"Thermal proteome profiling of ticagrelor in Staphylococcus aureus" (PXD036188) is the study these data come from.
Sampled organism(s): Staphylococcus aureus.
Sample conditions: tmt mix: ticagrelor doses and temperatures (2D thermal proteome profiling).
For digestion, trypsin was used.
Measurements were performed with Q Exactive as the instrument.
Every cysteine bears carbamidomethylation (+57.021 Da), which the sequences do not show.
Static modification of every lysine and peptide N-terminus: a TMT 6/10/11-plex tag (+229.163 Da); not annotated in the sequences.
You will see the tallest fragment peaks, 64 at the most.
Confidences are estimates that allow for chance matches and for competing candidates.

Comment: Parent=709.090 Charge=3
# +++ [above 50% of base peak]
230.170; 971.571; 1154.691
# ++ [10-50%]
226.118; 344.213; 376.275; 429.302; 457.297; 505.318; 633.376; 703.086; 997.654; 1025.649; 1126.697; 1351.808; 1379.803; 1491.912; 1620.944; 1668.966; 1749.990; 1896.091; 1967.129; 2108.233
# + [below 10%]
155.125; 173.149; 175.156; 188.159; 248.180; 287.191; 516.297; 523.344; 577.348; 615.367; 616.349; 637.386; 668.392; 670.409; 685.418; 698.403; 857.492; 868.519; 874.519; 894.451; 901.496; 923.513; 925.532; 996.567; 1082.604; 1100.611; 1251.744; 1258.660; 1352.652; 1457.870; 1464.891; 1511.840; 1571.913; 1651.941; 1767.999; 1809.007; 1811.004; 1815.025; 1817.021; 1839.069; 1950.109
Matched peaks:
ion	m/z
int PQ	226.118
tag ion	230.170
b1	287.191
b2	344.213
y1	376.275
a3	429.302
b3	457.297
y2	505.318
y3-H2O	615.367
y3-NH3	616.349
y3	633.376
b5	668.392
int PNKE	698.403
precursor-H2O+++	703.086
y5-NH3	857.492
y5	874.519
int PNKEPQ	923.513
y6	971.571
a6	997.654
b6	1025.649
y7-H2O	1082.604
y7	1100.611
a7	1126.697
b7	1154.691
b8	1251.744
a9	1351.808
b9	1379.803
y8	1457.870
y9	1571.913
b11	1620.944
y10-NH3	1651.941
y10	1668.966
b12	1749.990
y12	1839.069
Call: GGLPNKEPQIQEK (very strong, 99%)
Modifications: only the fixed ones; Molecular formula: C86[13C]12H164N21[15N]3O27; Calculated monoisotopic mass: 2124.2511 Da; Explained intensity: 76%; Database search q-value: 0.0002; Observed mass: 2124.248 Da